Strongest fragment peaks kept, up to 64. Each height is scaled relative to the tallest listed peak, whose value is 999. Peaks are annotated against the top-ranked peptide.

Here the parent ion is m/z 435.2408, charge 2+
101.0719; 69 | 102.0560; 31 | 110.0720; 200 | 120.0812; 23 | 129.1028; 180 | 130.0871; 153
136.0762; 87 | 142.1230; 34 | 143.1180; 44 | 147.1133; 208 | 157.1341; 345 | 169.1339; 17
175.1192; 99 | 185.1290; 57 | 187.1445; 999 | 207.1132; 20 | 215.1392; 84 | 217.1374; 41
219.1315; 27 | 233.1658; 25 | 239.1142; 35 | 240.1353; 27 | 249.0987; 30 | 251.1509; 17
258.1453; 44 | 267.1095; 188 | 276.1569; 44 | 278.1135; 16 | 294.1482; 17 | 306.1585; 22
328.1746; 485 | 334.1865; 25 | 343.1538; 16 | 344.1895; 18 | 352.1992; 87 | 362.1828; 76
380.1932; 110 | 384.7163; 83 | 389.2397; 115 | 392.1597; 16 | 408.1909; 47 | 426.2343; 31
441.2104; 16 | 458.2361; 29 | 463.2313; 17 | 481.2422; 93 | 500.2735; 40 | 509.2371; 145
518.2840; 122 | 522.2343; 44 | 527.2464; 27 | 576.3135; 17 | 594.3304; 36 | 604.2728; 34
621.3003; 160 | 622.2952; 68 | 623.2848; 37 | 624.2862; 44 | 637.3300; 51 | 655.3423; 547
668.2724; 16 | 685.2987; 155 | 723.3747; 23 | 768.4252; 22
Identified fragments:
102.0560 → imm E
110.0720 → imm H
129.1028 → y1-H2O
130.0871 → y1-NH3
147.1133 → y1
187.1445 → a2
215.1392 → b2
239.1142 → int. HE-CO
249.0987 → int. HE-H2O
251.1509 → int. IH
258.1453 → y2-H2O
267.1095 → int. HE
276.1569 → y2
328.1746 → y5++
334.1865 → b3-H2O
352.1992 → b3
362.1828 → int. IHE-H2O
380.1932 → int. IHE
384.7163 → y6++
389.2397 → y3
426.2343 → parent-H2O++
463.2313 → b4-H2O
481.2422 → b4
500.2735 → y4-H2O
509.2371 → int. HELE
518.2840 → y4
576.3135 → b5-H2O
594.3304 → b5
637.3300 → y5-H2O
655.3423 → y5
723.3747 → b6
768.4252 → y6
Putative IDs: {"TIHELEK": "firm"}
Mods: none; Chemical formula: C38H64N10O13; Theoretical neutral mass: 868.4654 Da; Share of listed intensity explained: 72%; Bonds covered: 6 of 6; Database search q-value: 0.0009; Neutral mass: 868.467 Da; Residues whose order the peaks leave open: none

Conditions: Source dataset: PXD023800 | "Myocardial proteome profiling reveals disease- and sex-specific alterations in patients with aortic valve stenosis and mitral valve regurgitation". Species of origin: Homo sapiens. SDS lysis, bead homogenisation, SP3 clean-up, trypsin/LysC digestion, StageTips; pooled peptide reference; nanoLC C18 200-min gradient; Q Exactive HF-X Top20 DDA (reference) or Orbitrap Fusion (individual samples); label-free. Recorded for this sample: run type: pooled QC; method: Q Exactive HF-X, label-free data-dependent acquisition, unfractionated. The proteins had been digested by trypsin. Fragmentation used: HCD.